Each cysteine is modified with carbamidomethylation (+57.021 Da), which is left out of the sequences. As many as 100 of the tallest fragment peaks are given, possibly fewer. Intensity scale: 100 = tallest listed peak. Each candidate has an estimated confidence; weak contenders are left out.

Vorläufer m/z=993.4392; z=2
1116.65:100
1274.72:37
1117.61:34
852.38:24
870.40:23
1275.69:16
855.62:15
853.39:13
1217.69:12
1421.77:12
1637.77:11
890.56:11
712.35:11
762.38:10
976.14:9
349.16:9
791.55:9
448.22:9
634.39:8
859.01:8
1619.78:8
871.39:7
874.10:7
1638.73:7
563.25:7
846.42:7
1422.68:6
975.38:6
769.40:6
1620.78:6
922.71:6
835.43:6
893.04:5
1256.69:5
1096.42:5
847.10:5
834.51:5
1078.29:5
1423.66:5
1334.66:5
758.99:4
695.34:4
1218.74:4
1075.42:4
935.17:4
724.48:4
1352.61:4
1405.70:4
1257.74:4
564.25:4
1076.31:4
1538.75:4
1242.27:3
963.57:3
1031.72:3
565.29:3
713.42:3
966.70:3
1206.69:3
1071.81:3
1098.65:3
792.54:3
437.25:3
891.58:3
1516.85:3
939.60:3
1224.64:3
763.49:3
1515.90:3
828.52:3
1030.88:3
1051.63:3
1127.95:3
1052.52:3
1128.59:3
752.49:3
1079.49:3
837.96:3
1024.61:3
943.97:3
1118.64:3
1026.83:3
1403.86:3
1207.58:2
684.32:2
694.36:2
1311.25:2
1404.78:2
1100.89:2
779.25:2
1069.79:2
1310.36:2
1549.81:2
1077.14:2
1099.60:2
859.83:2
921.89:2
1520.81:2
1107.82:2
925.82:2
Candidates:
1) FECQFGTPEQQADVSSR, probability 99%
PTMs: only the fixed ones; Molecular formula: C83H124N24O31S; Calculated mass: 1984.8585 Da; Mass error: +2.7 ppm; Intensity explained: 66%; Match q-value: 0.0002; Protein: PRP1 splicing factor N-terminal domain-containing protein (CHLRE_14g633650v5, A0A2K3CYX5); Residues: 889-905; Organism: Chlamydomonas reinhardtii; Precursor neutral mass: 1984.864 Da; Residues the ladder does not order: F1-E2, P8-E9, A12-D13, S15-R17
Interpreted peaks: y3 at 349.16, b3 at 437.25, y4 at 448.22, b4 at 565.29, y6 at 634.39, a5 at 684.32, b5-H2O at 694.36, b5-NH3 at 695.34, b5 at 712.35, b5 13C at 713.42, y7 at 762.38, y7 13C at 763.49, b6 at 769.40, b7-H2O at 852.38, y15++ at 855.62, b7 at 870.40, b7 13C at 871.39, y8 at 890.56, y8 13C at 891.58, b9 at 1096.42, y10-H2O at 1098.65, y10 at 1116.65, y10 13C at 1117.61, y11 at 1217.69, y11 13C at 1218.74, b10 at 1224.64, y12-H2O at 1256.69, y12-H2O 13C at 1257.74, y12 at 1274.72, y12 13C at 1275.69, b11-H2O at 1334.66, b11 at 1352.61, b12-H2O at 1405.70, y13 at 1421.77, y13 13C at 1422.68, b13 at 1538.75, y14 at 1549.81, b14-H2O at 1619.78, b14 at 1637.77, b14 13C at 1638.73

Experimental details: The material is from Chlamydomonas reinhardtii. The sample: run type: fraction series; strain: UTEX 2337 (cell wall-less); material: whole cells; extract: nuclear extract (CelLytic PN kit); method: size exclusion fractionation (BioSep-SEC-s4000), Orbitrap Fusion; fraction: 27. Proteolysis was carried out with trypsin. Fragments were measured at unit resolution, so match them within 0.5 m/z.